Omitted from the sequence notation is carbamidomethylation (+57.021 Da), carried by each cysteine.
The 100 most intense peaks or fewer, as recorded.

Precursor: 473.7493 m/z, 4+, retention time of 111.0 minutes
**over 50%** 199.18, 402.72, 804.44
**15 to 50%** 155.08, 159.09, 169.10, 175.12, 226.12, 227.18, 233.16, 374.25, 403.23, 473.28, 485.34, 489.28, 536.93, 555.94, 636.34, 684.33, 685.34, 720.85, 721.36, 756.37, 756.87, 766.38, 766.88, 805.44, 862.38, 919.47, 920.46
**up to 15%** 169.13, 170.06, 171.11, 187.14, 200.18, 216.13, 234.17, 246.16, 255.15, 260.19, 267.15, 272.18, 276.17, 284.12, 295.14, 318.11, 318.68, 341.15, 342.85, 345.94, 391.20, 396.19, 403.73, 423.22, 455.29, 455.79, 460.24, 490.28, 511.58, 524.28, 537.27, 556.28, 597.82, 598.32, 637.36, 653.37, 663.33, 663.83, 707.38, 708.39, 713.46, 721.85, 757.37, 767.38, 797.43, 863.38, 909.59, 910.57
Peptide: LIGPADMFKDPAFDKAR
Confidence: almost certain, 99%
Lower-ranked matches: none found
Modified residues: none | Molecular formula: C86H134N22O24S | Theoretical neutral mass: 1890.9662 Da | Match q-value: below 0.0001 | Observed mass: 1890.968 Da
What each peak is:
y1+	175.12
y2+	246.16
y3+	374.25
y4+	489.28
y5+	636.34
y5++	318.68
y6+	707.38
y7+	804.44
y7++	402.72
y8+	919.47
y10++	597.82
y11++	663.33
y12++	720.85
y13++	756.37
y14+++	536.93
y15+++	555.94
b2+	227.18
a2+	199.18
int. GP	155.08
int. PA	169.10
int. IG	171.11
int. GPA	226.12
int. FK	276.17
int. PAD	284.12
int. ADM	318.11
int. GPAD	341.15
int. FKD	391.20
a2+ iso1	200.18
y7++ iso1	403.23
y7++ iso2	403.73
y4+ iso1	490.28
y14+++ iso1	537.27
y15+++ iso1	556.28
y10++ iso1	598.32
y11++ iso1	663.83
y13++ iso1	756.87
y13++ iso2	757.37
y7+ iso1	805.44
y8+ iso1	920.46

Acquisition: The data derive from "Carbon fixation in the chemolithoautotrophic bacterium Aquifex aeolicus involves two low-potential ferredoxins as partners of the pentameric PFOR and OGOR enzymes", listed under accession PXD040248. Sample: Aquifex aeolicus. Sample details: strain: VF5; material: cells; medium: SME mineral medium with H2/CO2 and thiosulfate; time: late exponential phase; extract: soluble fraction. Digested with trypsin. The spectra come from Q Exactive, and fragmentation was by HCD.